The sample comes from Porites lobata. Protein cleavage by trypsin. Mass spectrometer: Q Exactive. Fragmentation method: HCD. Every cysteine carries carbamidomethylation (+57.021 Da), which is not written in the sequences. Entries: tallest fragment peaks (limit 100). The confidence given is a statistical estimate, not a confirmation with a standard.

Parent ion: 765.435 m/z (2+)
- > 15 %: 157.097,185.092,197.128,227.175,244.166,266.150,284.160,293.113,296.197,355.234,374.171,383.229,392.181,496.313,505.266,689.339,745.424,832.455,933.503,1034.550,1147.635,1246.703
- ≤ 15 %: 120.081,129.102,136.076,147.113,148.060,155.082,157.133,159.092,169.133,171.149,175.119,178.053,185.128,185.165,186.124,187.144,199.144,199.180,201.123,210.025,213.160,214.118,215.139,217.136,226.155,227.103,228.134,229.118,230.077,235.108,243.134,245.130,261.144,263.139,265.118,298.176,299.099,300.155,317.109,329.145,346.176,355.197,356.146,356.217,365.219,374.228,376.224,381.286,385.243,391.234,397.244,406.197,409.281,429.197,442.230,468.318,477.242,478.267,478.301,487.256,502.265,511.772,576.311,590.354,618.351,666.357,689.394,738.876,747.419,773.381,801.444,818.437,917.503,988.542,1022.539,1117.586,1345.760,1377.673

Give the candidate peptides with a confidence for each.
SPVVITTSPGLSFPK
Est. probability: 99%

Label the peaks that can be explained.
120.081 is imm. F; 129.102 is y1-H2O; 147.113 is y1; 155.082 is internal-PG; 157.097 is a2; 169.133 is internal-PV-CO; 171.149 is internal-VV-CO; 185.092 is b2; 185.165 is internal-VI-CO; 187.144 is internal-IT-CO; 197.128 is internal-PV; 199.144 is internal-VV; 201.123 is internal-LS; 213.160 is internal-VI; 215.139 is internal-IT; 226.155 is y2-H2O; 235.108 is internal-SF; 244.166 is y2; 245.130 is internal-FP; 266.150 is b3-H2O; 284.160 is b3; 296.197 is internal-PVV; 355.197 is internal-SPGL; 355.234 is a4; 365.219 is b4-H2O; 383.229 is b4; 391.234 is y3; 409.281 is internal-PVVI; 468.318 is a5; 478.267 is y4; 478.301 is b5-H2O; 496.313 is b5; 502.265 is internal-PGLSF; 745.424 is y7; 832.455 is y8; 933.503 is y9; 1034.550 is y10; 1147.635 is y11; 1246.703 is y12; 1345.760 is y13

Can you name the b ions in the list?
b2, b3, b4 and b5.